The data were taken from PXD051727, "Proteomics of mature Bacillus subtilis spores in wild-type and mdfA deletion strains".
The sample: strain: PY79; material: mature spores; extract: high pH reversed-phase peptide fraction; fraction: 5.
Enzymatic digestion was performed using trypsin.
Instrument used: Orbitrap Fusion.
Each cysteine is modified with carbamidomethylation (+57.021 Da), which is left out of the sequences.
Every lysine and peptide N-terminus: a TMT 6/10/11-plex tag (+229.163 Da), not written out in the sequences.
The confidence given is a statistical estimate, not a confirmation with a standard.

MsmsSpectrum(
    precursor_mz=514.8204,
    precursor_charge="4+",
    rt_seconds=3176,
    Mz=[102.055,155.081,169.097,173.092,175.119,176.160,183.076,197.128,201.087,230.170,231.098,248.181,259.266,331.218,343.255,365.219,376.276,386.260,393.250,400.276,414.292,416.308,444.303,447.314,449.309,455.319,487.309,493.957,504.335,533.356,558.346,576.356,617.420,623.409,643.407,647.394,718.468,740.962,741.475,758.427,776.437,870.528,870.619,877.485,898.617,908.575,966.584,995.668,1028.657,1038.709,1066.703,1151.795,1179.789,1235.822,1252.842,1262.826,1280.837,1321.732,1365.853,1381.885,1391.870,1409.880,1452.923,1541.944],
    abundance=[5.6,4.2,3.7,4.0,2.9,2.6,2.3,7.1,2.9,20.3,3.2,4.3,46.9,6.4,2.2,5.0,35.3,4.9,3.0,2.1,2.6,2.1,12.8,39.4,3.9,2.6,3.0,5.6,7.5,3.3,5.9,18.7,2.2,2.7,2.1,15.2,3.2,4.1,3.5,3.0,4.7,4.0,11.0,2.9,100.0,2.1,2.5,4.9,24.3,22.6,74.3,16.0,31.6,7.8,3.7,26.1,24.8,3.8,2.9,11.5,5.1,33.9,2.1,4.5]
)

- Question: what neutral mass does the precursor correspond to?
  2055.252 Da, calculated as (m/z − 1.00728) × 4.

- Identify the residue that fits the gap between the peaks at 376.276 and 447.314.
  Peak-to-peak difference 71.038; matches alanine (A), residue mass 71.037.

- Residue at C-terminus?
  K = lysine.

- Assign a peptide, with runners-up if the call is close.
  TIPKPAITEAEAK
Confidence in the match: 0.99

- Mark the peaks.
  immonium E = 102.055; internal PA = 169.097; internal EA-CO = 173.092; internal EA-H2O = 183.076; internal EA = 201.087; intact tag = 230.170; internal TE = 231.098; b1 = 331.218; y1 = 376.276; a2 = 416.308; b2 = 444.303; y2 = 447.314; internal PK = 455.319; y3-H2O = 558.346; y3 = 576.356; internal PKPA = 623.409; y4 = 647.394; b10^2+ = 740.962; y5-H2O = 758.427; y5 = 776.437; a4 = 870.619; y6 = 877.485; b4 = 898.617; b5 = 995.668; a6 = 1038.709; b6 = 1066.703; a7 = 1151.795; b7 = 1179.789; a8 = 1252.842; b8-H2O = 1262.826; b8 = 1280.837; a9 = 1381.885; b9-H2O = 1391.870; b9 = 1409.880

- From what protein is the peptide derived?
  Sporulation protein YpeB (ypeB, P38490), residues 372 to 384.

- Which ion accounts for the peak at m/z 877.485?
  What appears at m/z 877.485 is y6, namely the last 6 residues (TEAEAK), charge 1+.